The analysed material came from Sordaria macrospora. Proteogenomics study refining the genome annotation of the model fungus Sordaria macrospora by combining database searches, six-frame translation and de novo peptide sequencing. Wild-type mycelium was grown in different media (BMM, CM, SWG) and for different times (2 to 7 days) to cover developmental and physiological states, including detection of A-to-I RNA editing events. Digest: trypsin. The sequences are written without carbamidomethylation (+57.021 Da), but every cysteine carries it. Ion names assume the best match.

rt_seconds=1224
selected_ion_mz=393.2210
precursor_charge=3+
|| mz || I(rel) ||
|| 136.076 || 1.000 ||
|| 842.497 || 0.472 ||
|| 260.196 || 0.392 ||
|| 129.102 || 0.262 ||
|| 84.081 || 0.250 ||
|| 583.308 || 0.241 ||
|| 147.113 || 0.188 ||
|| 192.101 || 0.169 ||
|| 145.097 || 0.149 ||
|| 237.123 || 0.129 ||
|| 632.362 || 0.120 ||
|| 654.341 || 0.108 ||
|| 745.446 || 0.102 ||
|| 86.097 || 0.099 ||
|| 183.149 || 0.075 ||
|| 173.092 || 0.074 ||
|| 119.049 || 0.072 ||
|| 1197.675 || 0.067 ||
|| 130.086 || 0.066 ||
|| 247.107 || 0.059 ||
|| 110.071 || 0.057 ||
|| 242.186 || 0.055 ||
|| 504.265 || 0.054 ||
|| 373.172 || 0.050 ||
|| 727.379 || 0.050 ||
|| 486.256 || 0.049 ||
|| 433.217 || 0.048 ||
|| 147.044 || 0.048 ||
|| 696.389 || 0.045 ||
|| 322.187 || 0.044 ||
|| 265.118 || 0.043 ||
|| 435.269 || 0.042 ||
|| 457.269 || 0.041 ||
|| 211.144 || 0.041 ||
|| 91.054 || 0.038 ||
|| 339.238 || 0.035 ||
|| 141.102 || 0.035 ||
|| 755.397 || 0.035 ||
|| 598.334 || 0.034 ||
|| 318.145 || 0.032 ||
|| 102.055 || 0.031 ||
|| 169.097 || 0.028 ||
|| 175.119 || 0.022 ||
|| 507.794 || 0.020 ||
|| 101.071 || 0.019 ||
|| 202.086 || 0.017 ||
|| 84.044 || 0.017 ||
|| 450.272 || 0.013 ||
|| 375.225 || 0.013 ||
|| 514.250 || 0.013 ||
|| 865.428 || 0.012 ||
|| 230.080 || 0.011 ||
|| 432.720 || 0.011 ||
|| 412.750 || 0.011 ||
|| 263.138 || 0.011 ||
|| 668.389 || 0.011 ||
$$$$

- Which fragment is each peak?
  147.113 = y1+; 260.196 = y2+; 375.225 = y3+; 504.265 = y4+; 632.362 = y5+; 745.446 = y6+; 842.497 = y7+; 457.269 = y8++; 507.794 = y9++; 265.118 = b2+; 129.102 = y1-H2O+; 130.086 = y1-NH3+; 242.186 = y2-H2O+; 486.256 = y4-H2O+; 412.750 = y7-H2O++; 247.107 = b2-H2O+; 318.145 = b3-H2O+; 237.123 = a2+; 141.102 = int(AP-CO); 145.097 = int(TA-CO); 169.097 = int(AP); 173.092 = int(TA); 183.149 = int(PL-CO); 211.144 = int(PL); 339.238 = int(PLK); 373.172 = int(KED); 583.308 = int(PLKED); 696.389 = int(PLKEDI); 84.044 = Imm-E-H2O; 84.081 = Imm-K-NH3; 86.097 = Imm-L/I; 102.055 = Imm-E; 136.076 = Imm-Y

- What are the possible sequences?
  YTAPLKEDIK
Estimated probability: 99%

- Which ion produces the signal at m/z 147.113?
  For m/z 147.113, the assignment is y1+: the last residue (K), charge 1+.

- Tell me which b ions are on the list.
  b2.

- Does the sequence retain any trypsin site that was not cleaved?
  1: after K6.